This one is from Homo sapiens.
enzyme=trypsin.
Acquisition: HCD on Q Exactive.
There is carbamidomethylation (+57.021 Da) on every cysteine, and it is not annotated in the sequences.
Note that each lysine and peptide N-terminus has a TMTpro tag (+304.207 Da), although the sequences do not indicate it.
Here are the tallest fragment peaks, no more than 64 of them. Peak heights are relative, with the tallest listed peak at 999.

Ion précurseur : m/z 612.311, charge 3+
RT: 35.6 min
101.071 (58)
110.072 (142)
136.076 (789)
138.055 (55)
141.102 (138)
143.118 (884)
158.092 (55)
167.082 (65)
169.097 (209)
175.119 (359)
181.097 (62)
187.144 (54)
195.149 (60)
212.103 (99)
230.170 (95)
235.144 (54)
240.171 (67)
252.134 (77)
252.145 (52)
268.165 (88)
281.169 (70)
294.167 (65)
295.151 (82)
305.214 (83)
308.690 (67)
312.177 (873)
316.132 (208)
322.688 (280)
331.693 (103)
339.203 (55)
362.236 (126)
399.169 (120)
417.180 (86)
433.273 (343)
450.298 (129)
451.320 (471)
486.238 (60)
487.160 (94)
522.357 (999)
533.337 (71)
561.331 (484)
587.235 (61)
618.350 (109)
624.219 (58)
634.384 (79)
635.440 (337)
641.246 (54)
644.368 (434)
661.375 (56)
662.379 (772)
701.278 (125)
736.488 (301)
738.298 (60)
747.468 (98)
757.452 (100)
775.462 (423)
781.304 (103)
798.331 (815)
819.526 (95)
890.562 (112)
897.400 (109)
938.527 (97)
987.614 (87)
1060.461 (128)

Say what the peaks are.
- 101.071: immonium Q
- 110.072: immonium H
- 136.076: immonium Y
- 158.092: y1-NH3
- 175.119: y1
- 212.103: PN internal
- 294.167: y2-H2O
- 295.151: y2-NH3
- 305.214: whole tag
- 312.177: y2
- 362.236: b1
- 433.273: b2
- 487.160: PNCD internal
- 533.337: a3
- 561.331: b3
- 587.235: y4
- 624.219: PNCDH internal
- 634.384: a4
- 644.368: b4-H2O
- 662.379: b4
- 701.278: y5
- 747.468: a5
- 757.452: b5-H2O
- 775.462: b5
- 781.304: y6-NH3
- 798.331: y6
- 897.400: y7
- 938.527: b6
- 1060.461: y8

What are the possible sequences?
GAQTLYVPNCDHR [very high, 99%]

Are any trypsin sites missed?
No missed sites.

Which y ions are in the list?
y1, y2, y4, y5, y6, y7 and y8.

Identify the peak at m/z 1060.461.
m/z: 1060.461 | Ion: y8 | Description: the last 8 residues (YVPNCDHR), charge 1+